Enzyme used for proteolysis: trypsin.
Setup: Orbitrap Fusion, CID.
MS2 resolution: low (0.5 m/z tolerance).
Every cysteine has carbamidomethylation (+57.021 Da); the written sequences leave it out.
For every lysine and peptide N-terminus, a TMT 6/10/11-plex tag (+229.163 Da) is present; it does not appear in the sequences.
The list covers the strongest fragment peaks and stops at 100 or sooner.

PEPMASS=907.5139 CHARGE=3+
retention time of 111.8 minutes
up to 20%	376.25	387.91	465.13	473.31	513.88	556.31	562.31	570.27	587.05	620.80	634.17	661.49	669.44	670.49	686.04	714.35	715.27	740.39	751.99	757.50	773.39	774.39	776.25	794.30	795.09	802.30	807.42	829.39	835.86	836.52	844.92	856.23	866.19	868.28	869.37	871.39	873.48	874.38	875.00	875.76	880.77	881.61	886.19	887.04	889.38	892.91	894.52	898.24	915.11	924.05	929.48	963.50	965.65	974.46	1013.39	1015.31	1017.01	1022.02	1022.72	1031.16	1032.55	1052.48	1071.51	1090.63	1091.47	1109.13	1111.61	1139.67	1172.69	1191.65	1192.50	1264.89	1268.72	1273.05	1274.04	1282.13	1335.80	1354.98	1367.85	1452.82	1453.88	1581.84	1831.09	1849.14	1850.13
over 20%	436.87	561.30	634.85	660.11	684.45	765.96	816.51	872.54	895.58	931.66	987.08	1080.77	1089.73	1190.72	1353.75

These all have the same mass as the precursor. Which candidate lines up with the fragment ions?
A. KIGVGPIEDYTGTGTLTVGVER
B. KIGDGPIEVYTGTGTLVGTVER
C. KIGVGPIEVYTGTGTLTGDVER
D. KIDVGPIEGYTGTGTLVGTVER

B = KIGDGPIEVYTGTGTLVGTVER. Totals of matched b and y ions: 22 for A, 35 for B, 9 for C and 24 for D.

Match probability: 0.99
Fragment assignments:
b8++ 634.85
b9++ 684.45
b4++ 436.87
b10++ 765.96
y12 1190.72
y11 1089.73
b11++ 816.51
b13++ 895.58
y13 1353.75
y9 931.66
b4 872.54
y5 561.30
b17++ 1080.77
b7++ 570.27
b12++ 844.92
y18 1849.14
b16++ 1031.16
y10 1032.55
b15++ 974.46
b11-H2O++ 807.42
y14 1452.82
y11 isotope 1090.63
y12 isotope 1191.65
y8 874.38
b15-H2O++ 965.65
y7 773.39
y12-H2O 1172.69
b4 isotope 873.48
b6++ 513.88
b21++ 1274.04
y15 1581.84
y18 isotope 1850.13
b9 1367.85
b8 1268.72
b18++ 1109.13
b14++ 924.05
y7 isotope 774.39
b7 1139.67
b3 757.50
y14 isotope 1453.88
y5 isotope 562.31
b5 929.48